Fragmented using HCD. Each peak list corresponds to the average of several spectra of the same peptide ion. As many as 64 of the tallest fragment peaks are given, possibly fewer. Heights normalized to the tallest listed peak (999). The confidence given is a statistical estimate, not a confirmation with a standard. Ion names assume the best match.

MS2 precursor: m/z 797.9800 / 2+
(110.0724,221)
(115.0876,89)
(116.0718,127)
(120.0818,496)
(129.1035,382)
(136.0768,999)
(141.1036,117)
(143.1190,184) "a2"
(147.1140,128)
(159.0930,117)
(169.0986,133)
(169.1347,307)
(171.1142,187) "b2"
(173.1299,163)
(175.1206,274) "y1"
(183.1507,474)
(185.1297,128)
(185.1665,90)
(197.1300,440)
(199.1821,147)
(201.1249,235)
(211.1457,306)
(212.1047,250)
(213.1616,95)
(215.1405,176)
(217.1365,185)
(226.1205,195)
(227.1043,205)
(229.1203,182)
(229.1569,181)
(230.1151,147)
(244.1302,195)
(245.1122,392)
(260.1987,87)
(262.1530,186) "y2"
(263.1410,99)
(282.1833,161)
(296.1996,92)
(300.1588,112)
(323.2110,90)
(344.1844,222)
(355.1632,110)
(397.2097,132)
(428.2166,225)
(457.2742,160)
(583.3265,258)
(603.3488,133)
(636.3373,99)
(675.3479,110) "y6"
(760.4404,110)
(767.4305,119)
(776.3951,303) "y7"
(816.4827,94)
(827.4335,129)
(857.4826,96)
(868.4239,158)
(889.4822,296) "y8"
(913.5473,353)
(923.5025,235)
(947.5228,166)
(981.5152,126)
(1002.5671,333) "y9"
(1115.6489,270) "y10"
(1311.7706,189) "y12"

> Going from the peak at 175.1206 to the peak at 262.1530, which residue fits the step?
It works out to 87.0324, which fits serine (S) (residue mass 87.0320).

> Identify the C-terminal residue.
It is arginine (R).

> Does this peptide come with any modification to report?
None to report.

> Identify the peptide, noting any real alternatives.
LGIPVILLTNALDSR (high, 99%)

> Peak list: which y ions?
y1, y2, y6, y7, y8, y9, y10 and y12.